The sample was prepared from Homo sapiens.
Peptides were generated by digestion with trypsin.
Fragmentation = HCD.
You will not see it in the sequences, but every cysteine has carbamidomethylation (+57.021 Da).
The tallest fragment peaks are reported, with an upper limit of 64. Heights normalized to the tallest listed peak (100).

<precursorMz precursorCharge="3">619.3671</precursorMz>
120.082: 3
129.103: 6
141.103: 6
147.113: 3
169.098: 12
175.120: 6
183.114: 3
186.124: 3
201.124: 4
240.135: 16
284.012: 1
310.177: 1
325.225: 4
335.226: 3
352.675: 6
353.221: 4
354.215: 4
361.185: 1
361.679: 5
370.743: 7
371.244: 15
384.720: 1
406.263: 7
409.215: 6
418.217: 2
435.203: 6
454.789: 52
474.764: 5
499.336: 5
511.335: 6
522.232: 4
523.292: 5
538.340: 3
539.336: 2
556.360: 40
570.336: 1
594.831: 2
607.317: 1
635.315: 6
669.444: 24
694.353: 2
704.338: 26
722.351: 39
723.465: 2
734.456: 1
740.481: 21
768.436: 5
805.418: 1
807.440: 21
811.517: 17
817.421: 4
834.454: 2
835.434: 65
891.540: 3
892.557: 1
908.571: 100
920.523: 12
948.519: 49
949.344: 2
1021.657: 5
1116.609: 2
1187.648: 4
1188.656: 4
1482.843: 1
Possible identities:
1. RYN[+0.9840]SLSILPAALGKPVR 0.99
PTMs: deamidation on N3; Formula: C84H142N24O23; Monoisotopic mass: 1855.0680 Da; Error: +6.2 ppm; Backbone bonds with an ion: 13 of 16; Organism: Homo sapiens; Observed mass: 1855.079 Da; Stretches of unproven order: R1-N3, P15-V16
Marked peaks:
175.120 y1
371.244 y3
186.124 y3 2+
499.336 y4
556.360 y5
669.444 y6
335.226 y6 2+
740.481 y7
370.743 y7 2+
811.517 y8
406.263 y8 2+
908.571 y9
454.789 y9 2+
1021.657 y10
511.335 y10 2+
435.203 b3
522.232 b4
635.315 b5
722.351 b6
361.679 b6 2+
835.434 b7
418.217 b7 2+
948.519 b8
474.764 b8 2+
523.292 b9 2+
1116.609 b10
1187.648 b11
354.215 y3-NH3
539.336 y5-NH3
891.540 y9-NH3
704.338 b6-H2O
352.675 b6-H2O 2+
817.421 b7-H2O
409.215 b7-H2O 2+
694.353 a6
807.440 a7
920.523 a8
141.103 int PA-CO
169.098 int PA
183.114 int SL-H2O
201.124 int SL
240.135 int PAA
325.225 int KPV
353.221 int LPAA
538.340 int PAALGK
1188.656 b11 iso1